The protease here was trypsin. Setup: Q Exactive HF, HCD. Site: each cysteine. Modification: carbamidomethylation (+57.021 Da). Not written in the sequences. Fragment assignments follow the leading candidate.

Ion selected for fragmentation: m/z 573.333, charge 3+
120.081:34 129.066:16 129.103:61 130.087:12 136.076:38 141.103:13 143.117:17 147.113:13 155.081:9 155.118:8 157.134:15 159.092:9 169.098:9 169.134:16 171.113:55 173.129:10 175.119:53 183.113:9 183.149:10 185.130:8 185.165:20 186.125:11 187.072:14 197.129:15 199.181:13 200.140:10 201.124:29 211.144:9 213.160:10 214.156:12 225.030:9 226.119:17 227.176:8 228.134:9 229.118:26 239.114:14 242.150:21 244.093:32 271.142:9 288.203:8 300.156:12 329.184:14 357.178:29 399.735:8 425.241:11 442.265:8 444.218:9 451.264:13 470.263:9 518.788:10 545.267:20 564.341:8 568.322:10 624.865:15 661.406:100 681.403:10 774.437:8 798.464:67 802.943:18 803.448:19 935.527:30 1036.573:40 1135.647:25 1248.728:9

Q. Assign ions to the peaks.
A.
175.119: y1
288.203: y2
451.264: y3
564.341: y4
661.406: y5
798.464: y6
399.735: y6++
935.527: y7
1036.573: y8
518.788: y8++
1135.647: y9
568.322: y9++
1248.728: y10
624.865: y10++
681.403: y11++
774.437: y13++
802.943: y14++
171.113: b2
242.150: b3
357.178: b4
470.263: b5
143.117: a2
214.156: a3
329.184: a4
442.265: a5
129.066: GA internal
173.129: VT-CO internal
183.113: VT-H2O internal
183.149: PL-CO internal
185.165: LV-CO internal
187.072: AD internal
199.181: LL-CO internal
201.124: VT internal
211.144: PL internal
213.160: LV internal
227.176: LL internal
229.118: DL internal
239.114: TH internal
244.093: GAD internal
300.156: ADL internal
136.076: immonium Y
803.448: y14++ M+1

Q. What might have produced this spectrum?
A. LGADLLVTHHPLYLR (secure, 99%)

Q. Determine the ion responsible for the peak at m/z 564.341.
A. m/z: 564.341 | Ion: y4 | Description: the last 4 residues (LYLR), charge 1+

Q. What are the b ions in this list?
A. b2, b3, b4 and b5.